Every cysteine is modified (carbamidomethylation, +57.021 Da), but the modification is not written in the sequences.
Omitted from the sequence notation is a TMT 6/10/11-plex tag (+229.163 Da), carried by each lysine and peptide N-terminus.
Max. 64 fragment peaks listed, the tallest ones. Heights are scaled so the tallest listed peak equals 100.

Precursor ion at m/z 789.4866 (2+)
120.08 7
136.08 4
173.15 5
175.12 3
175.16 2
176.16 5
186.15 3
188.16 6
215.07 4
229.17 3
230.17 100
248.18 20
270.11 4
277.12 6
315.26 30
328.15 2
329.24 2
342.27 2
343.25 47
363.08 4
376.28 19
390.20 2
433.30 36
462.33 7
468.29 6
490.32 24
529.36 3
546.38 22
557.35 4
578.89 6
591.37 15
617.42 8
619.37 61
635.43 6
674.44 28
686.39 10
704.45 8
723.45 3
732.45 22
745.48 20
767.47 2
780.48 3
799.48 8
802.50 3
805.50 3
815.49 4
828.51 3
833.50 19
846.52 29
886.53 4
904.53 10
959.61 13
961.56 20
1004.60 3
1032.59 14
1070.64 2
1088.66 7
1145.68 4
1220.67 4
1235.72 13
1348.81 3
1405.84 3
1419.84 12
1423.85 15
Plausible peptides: {"LFEITAGALGK": "very high"}
PTMs: only the fixed ones
Calculated monoisotopic mass: 1576.9594 Da
Error: -0.5 ppm
Matched intensity: 80%
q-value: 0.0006
Protein: Charged multivesicular body protein 3 (CHMP3, Q9Y3E7)
Organism: Homo sapiens
Termini: one end was not made by the enzyme
Marked peaks: 120.08 -> F immonium | 230.17 -> intact tag | 277.12 -> int(FE) | 315.26 -> a1 | 343.25 -> b1 | 376.28 -> y1 | 390.20 -> int(FEI) | 433.30 -> y2 | 462.33 -> a2 | 490.32 -> b2 | 529.36 -> y3-NH3 | 546.38 -> y3 | 591.37 -> a3 | 617.42 -> y4 | 619.37 -> b3 | 674.44 -> y5 | 704.45 -> a4 | 732.45 -> b4 | 745.48 -> y6 | 780.48 -> prec-H2O++ | 805.50 -> a5 | 815.49 -> b5-H2O | 828.51 -> y7-H2O | 833.50 -> b5 | 846.52 -> y7 | 886.53 -> b6-H2O | 904.53 -> b6 | 959.61 -> y8 | 961.56 -> b7 | 1004.60 -> a8 | 1032.59 -> b8 | 1070.64 -> y9-H2O | 1088.66 -> y9 | 1145.68 -> b9 | 1235.72 -> y10

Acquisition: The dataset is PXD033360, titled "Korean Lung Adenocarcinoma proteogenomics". The analysed material came from Homo sapiens. Sample conditions: material: lung tissue; clinical group: never-smoker lung adenocarcinoma without EGFR or ALK alteration; extract: tryptic peptides, high-pH reversed-phase fraction, global proteome; fraction: 2. Digestion: trypsin. The instrument was Q Exactive, and the fragmentation method was HCD.